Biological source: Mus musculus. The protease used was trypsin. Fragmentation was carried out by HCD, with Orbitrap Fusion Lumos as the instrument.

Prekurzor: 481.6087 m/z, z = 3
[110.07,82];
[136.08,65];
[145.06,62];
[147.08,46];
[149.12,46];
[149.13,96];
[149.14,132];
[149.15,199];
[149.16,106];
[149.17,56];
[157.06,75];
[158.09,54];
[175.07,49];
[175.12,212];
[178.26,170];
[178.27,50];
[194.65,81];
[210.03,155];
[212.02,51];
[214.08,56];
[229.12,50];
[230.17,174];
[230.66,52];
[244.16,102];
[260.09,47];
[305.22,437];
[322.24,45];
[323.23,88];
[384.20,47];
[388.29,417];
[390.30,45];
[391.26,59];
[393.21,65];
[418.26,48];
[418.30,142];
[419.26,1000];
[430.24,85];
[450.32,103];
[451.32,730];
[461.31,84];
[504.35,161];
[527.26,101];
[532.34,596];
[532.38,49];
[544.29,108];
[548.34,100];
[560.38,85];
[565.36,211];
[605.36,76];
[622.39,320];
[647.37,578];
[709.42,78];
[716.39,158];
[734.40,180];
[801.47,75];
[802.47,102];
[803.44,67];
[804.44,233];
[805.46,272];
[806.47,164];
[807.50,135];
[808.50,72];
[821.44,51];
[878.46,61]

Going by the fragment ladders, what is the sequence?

Precursor m/z 481.6087 at 3+ works out to 1441.804 Da neutral mass.

Series: y; read from: C-terminus; start: water plus a proton (19.018):
y1 451.32: +432.30 = K(+304.21)
y2 565.36: +114.04 = N
y3 622.39: +57.03 = G
y4 709.42: +87.03 = S
Last y ion to whole peptide (MH+): 733.39 = an open gap

Here is the b series, read from the N-terminus and starting from a proton (1.007):
b1 419.26: +418.25 = N with the terminal +304.21
b2 532.34: +113.08 = L/I
b3 647.37: +115.03 = D
b4 734.40: +87.03 = S
b5 821.44: +87.04 = S
b6 878.46: +57.02 = G
Last b ion to whole peptide (MH+, less water): 546.34 = a gap, perhaps K(+304.21) + N

Peptide match (tmtpro)-NLDSSGNK(tmtpro); calc. mass 1441.802 Da. The masses do not tell L from I, so that choice is not read from the ladders.

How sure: 0.99
Interpreted peaks: 145.06 is internal-SG | 147.08 is internal-SS-CO | 157.06 is internal-SS-H2O | 175.07 is internal-SS | 229.12 is internal-LD | 305.22 is cleaved tag | 391.26 is a(1)+ | 419.26 is b(1)+ | 451.32 is y(1)+ | 504.35 is a(2)+ | 532.34 is b(2)+ | 548.34 is y(2)-NH3+ | 565.36 is y(2)+ | 605.36 is y(3)-NH3+ | 622.39 is y(3)+ | 647.37 is b(3)+ | 709.42 is y(4)+ | 716.39 is b(4)-H2O+ | 734.40 is b(4)+ | 821.44 is b(5)+ | 878.46 is b(6)+